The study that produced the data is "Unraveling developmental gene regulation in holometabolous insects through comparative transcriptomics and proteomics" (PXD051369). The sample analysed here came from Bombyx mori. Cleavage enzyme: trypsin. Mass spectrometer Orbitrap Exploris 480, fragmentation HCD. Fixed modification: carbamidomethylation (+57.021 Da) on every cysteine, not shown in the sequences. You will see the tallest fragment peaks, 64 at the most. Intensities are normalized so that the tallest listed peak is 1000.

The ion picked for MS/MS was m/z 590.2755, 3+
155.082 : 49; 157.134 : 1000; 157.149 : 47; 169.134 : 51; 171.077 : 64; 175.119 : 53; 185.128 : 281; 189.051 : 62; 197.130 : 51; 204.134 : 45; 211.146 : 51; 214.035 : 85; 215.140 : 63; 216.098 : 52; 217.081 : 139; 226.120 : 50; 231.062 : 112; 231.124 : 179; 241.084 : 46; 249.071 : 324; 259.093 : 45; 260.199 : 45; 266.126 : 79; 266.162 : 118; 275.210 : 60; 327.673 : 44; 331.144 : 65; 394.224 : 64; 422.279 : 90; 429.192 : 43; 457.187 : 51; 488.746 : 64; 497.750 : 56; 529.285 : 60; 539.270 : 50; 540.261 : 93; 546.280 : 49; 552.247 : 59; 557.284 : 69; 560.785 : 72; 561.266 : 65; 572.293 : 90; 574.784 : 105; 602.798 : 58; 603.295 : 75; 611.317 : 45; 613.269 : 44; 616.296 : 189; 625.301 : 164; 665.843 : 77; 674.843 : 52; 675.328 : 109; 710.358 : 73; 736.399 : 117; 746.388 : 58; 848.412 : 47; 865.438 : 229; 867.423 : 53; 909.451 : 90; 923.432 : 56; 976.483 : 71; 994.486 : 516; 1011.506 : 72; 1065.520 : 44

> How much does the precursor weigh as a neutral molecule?
1767.805 Da, obtained as 3 × (m/z − 1.00728).

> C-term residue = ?
Aspartate, symbol D.

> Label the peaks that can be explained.
249.071 [y2 +DD], 266.162 [b2 +KH], 394.224 [b3 +Q], 557.284 [b4 +Y], 327.673 [b5(2+) +P], 1011.506 [b8 +VEE], 574.784 [b9(2+) +H], 625.301 [b10(2+) +T], 674.843 [b11(2+) +V], 710.358 [b12(2+) +A], 231.062 [y2-18], 539.270 [b4-18], 540.261 [b4-17], 616.296 [b10-18(2+)], 665.843 [b11-18(2+)], 429.192 [int. HQY]

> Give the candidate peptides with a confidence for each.
KHQYPVEEHTVATDD
Est. probability: 0.99

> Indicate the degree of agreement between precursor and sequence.
The calculated m/z equals 590.2761; accordingly, the error equals -1.0 ppm.

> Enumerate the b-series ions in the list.
b2, b3, b4, b5, b8, b9, b10, b11 and b12.

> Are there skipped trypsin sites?
1, C-terminal to K1.

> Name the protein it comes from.
Egg-specific protein (693022, Q17219), residues 198 to 212.